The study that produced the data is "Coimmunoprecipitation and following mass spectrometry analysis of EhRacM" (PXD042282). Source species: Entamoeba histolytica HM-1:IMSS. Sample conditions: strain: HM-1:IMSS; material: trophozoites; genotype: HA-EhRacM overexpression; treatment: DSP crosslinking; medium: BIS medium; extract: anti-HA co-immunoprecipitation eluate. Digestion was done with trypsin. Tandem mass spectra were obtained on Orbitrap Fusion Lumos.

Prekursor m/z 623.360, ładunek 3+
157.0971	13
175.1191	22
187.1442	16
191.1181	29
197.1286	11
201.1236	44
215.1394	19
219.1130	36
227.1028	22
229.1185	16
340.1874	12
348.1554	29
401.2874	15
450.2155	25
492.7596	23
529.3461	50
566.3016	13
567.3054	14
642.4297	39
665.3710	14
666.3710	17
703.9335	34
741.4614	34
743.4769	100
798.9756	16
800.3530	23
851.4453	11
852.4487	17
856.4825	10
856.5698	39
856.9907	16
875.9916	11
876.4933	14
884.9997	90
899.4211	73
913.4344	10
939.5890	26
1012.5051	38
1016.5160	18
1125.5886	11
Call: VGDDLRQDILTLQILR
Match confidence: 99%
PTMs: none
Chemical formula: C81H142N24O26
Explained intensity: 67%
Order taken from the database: L5-D8
Identified fragments: 743.4769 (y6+), 884.9997 (y15++), 899.4211 (b8+), 529.3461 (y4+), 201.1236 (DL-CO internal), 642.4297 (y5+), 856.5698 (y7+), 1012.5051 (b9+), 741.4614 (y12++), 450.2155 (b8++), 175.1191 (y1+), 215.1394 (LT internal), 187.1442 (LT-CO internal), 798.9756 (y13++), 229.1185 (DL internal), 856.9907 (y14++ M+1), 401.2874 (y3+), 876.4933 (y15-NH3++), 157.0971 (b2+), 875.9916 (y15-H2O++), 1125.5886 (b10+), 197.1286 (LT-H2O internal), 856.4825 (y14++)